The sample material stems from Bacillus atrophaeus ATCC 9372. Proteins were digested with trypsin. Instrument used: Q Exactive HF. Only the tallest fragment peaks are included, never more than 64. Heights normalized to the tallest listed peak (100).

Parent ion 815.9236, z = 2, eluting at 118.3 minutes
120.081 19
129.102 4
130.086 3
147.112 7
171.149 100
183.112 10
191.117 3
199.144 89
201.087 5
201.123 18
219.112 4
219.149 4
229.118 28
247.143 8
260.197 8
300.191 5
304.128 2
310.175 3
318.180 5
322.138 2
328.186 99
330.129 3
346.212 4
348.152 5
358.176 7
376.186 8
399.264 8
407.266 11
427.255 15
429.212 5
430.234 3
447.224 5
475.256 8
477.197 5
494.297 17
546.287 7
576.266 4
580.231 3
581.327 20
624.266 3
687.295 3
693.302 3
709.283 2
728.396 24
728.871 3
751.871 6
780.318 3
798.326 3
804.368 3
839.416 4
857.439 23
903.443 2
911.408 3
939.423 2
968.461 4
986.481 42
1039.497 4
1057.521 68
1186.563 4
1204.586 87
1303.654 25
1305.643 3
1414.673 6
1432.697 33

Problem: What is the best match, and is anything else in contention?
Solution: VVEVFAEEFSSFLK
Certainty: 0.99

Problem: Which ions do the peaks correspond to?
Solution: 120.08 -> F immonium; 129.10 -> y1-H2O; 130.09 -> y1-NH3; 147.11 -> y1; 171.15 -> a2; 191.12 -> FA-CO internal; 199.14 -> b2; 201.09 -> AE internal; 201.12 -> VE-CO internal; 219.11 -> FA internal; 219.15 -> VF-CO internal; 229.12 -> VE internal; 247.14 -> VF internal; 260.20 -> y2; 300.19 -> a3; 304.13 -> FSS-H2O internal; 310.18 -> b3-H2O; 318.18 -> VFA internal; 322.14 -> FSS internal; 328.19 -> b3; 330.13 -> AEE internal; 348.15 -> FAE internal; 358.18 -> EVF-H2O internal; 376.19 -> EVF internal; 407.27 -> y3; 427.26 -> b4; 447.22 -> EVFA internal; 475.26 -> VEVF internal; 477.20 -> FAEE internal; 494.30 -> y4; 581.33 -> y5; 728.40 -> y6; 857.44 -> y7; 903.44 -> b8; 986.48 -> y8; 1057.52 -> y9; 1204.59 -> y10; 1303.65 -> y11; 1432.70 -> y12

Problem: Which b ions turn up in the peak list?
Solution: b2, b3, b4 and b8.

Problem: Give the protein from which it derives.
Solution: Germination protease (gpr, A0ABM5LZ34), residues 89 to 102.

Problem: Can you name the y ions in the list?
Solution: y1, y2, y3, y4, y5, y6, y7, y8, y9, y10, y11 and y12.